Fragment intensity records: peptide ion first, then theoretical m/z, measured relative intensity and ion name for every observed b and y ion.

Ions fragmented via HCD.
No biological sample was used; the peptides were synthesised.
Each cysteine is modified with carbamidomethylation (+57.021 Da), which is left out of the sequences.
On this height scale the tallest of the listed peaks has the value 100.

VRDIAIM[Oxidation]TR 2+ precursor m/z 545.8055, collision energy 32
175.119 <100%> y1
668.409 <78%> b6
371.204 <73%> b3
835.434 <69%> y7
256.177 <52%> b2
555.325 <47%> b5
607.323 <37%> y5
720.407 <35%> y6
276.167 <25%> y2
536.286 <22%> y4
815.444 <21%> b7
484.288 <21%> b4
423.202 <9%> y3
916.492 <8%> b8
408.226 <7%> b7^2
334.708 <5%> b6^2
458.750 <3%> b8^2

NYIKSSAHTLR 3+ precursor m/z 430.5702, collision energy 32
771.411 <100%> y7
450.257 <75%> y8^2
389.251 <53%> y3
684.379 <35%> y6
386.209 <31%> y7^2
175.119 <31%> y1
526.310 <29%> y4
506.799 <28%> y9^2
263.658 <24%> y4^2
278.114 <21%> b2
899.506 <13%> y8
597.347 <13%> y5
288.203 <11%> y2
391.198 <9%> b3
588.330 <7%> y10^2
342.693 <6%> y6^2
693.357 <6%> b6
299.177 <5%> y5^2
764.394 <2%> b7
347.182 <1%> b6^2

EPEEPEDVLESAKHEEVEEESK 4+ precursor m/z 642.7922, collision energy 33
695.327 <100%> y18^3
765.850 <36%> y13^2
822.392 <36%> y14^2
929.439 <33%> y16^2
701.328 <27%> y12^2
234.145 <25%> y2
227.103 <23%> b2
871.926 <17%> y15^2
147.113 <17%> y1
993.961 <15%> y17^2
558.246 <14%> y9^2
1115.485 <12%> y9
1042.487 <10%> y18^2
621.273 <10%> y5
720.341 <9%> y6
548.597 <6%> y14^3

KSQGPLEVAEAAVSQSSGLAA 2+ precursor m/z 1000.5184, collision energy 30
1280.684 <100%> b13
591.312 <81%> b12^2
1181.616 <65%> b12
839.462 <55%> b8
555.793 <52%> b11^2
1110.579 <47%> b11
791.907 <45%> b16^2
640.846 <39%> b13^2
1039.542 <37%> b10
910.499 <35%> b9
740.394 <33%> b7
684.362 <27%> b14^2
720.352 <22%> y8
611.351 <19%> b6
863.934 <18%> b18^2
505.262 <18%> y6
1367.717 <16%> b14
520.275 <15%> b10^2
161.092 <14%> y2
748.391 <13%> b15^2
418.230 <12%> y5
920.476 <11%> b19^2
344.193 <11%> b3
955.995 <10%> b20^2
633.320 <10%> y7
401.214 <9%> b4
835.423 <9%> b17^2
819.421 <7%> y9
274.176 <7%> y3
1495.775 <5%> b15
216.134 <4%> b2
331.198 <4%> y4

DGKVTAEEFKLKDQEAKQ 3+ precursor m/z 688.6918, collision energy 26
832.928 <100%> y14^2
882.462 <97%> y15^2
147.076 <62%> y1
400.219 <55%> b4
959.499 <41%> b17^2
959.516 <41%> y8
682.364 <37%> y11^2
895.452 <31%> b16^2
301.151 <31%> b3
275.171 <23%> y2
859.933 <22%> b15^2
782.404 <22%> y13^2
731.383 <19%> b13^2
617.843 <18%> y10^2
346.208 <18%> y3
846.432 <18%> y7
603.310 <15%> y5
673.869 <15%> b12^2
718.337 <14%> y6
830.389 <13%> b8
746.886 <11%> y12^2
501.267 <9%> b5
701.346 <9%> b7
609.822 <9%> b11^2
572.304 <7%> b6
977.457 <7%> b9
544.309 <7%> y9^2
480.261 <5%> y8^2
1218.636 <5%> b11
423.719 <4%> y7^2
553.280 <4%> b10^2
1105.552 <3%> b10
1087.611 <3%> y9
475.251 <2%> y4
173.056 <2%> b2
302.158 <1%> y5^2